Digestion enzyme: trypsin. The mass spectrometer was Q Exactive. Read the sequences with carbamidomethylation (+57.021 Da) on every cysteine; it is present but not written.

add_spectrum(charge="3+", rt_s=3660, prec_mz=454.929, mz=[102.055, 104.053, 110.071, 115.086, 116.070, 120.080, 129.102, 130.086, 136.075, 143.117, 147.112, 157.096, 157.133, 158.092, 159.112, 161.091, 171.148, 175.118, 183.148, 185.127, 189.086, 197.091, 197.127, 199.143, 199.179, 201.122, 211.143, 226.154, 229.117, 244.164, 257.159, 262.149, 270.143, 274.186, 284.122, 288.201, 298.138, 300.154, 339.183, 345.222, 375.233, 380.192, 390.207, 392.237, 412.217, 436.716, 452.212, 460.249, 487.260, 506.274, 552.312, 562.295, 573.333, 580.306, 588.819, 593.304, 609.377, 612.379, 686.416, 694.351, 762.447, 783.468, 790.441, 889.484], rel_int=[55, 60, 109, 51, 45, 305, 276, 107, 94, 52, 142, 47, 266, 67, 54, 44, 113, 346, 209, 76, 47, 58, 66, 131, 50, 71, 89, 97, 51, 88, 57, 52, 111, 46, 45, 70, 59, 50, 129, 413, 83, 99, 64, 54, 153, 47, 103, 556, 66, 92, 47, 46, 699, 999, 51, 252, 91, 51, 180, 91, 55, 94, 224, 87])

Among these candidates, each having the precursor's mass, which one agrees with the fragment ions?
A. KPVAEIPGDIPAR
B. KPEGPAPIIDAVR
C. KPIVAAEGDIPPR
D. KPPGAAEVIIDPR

Which one? B, KPEGPAPIIDAVR.

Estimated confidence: very strong
Ion assignments:
b6 580.306
y5 573.333
y4 460.249
y3 345.222
y1 175.118
b8 790.441
internal PI-CO 183.148
y6 686.416
b4 412.217
b7^2 339.183
internal PEGPA 452.212
b2 226.154
y7 783.468
internal PI 211.143
internal ID-CO 201.122
y1-NH3 158.092
y2-NH3 257.159
immonium E 102.055
a8 762.447
y7^2 392.237
internal ID 229.117
internal IDA 300.154
a6 552.312
b6-H2O 562.295
y2 274.186
internal PEG 284.122